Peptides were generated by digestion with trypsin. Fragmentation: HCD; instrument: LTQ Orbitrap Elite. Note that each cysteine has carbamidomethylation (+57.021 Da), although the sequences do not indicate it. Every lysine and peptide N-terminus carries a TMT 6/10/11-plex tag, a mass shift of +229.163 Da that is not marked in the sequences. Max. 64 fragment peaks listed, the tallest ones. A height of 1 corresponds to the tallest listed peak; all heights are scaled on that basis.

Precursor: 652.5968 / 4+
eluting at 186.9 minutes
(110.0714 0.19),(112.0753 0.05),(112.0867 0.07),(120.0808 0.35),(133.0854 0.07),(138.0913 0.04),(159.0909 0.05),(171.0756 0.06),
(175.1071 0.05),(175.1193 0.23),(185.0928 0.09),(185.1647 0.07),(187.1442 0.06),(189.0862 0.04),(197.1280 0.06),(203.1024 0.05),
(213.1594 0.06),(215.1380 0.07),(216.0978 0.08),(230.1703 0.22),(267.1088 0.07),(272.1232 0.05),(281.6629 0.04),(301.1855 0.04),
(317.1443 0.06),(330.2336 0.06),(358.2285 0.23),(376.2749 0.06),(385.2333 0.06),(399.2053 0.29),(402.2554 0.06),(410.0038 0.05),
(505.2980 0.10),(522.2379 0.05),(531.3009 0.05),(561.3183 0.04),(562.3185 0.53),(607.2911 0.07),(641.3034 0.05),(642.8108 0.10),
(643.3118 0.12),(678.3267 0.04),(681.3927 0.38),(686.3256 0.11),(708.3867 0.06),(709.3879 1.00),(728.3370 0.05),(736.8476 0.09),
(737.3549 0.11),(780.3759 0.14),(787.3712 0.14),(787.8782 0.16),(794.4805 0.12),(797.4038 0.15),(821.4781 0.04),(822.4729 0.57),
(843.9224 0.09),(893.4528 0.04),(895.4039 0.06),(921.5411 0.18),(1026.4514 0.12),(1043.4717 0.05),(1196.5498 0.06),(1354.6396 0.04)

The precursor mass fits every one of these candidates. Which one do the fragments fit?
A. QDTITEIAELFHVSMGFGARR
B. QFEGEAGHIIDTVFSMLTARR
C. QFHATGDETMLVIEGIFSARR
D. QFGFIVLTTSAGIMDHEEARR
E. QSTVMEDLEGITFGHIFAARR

The answer is D.

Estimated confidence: very strong
Peak assignments:
* 110.0714 = Imm-H
* 112.0867 = Imm-R-NH3
* 120.0808 = Imm-F
* 171.0756 = internal-TS-H2O
* 175.1071 = internal-TT-CO
* 175.1193 = y1
* 185.0928 = internal-TT-H2O
* 185.1647 = internal-IV-CO
* 187.1442 = internal-LT-CO
* 189.0862 = internal-TS
* 197.1280 = internal-LT-H2O
* 203.1024 = internal-TT
* 213.1594 = internal-IV
* 215.1380 = internal-LT
* 216.0978 = internal-SAG
* 230.1703 = whole tag
* 267.1088 = internal-HE
* 317.1443 = internal-TSAG
* 330.2336 = a1
* 358.2285 = b1
* 385.2333 = y3-NH3
* 399.2053 = y6++
* 402.2554 = y3
* 505.2980 = b2
* 522.2379 = y8++
* 531.3009 = y4
* 562.3185 = b3
* 607.2911 = y10++
* 642.8108 = y11++
* 643.3118 = y5-NH3
* 681.3927 = a4
* 686.3256 = y12++
* 709.3879 = b4
* 728.3370 = y13-NH3++
* 736.8476 = y13++
* 737.3549 = y13++ iso1
* 780.3759 = y6-NH3
* 787.3712 = y14++
* 787.8782 = y14++ iso1
* 794.4805 = a5
* 797.4038 = y6
* 822.4729 = b5
* 843.9224 = y15++
* 893.4528 = y16++
* 895.4039 = y7-NH3
* 921.5411 = b6
* 1026.4514 = y8-NH3
* 1043.4717 = y8
* 1196.5498 = y10-NH3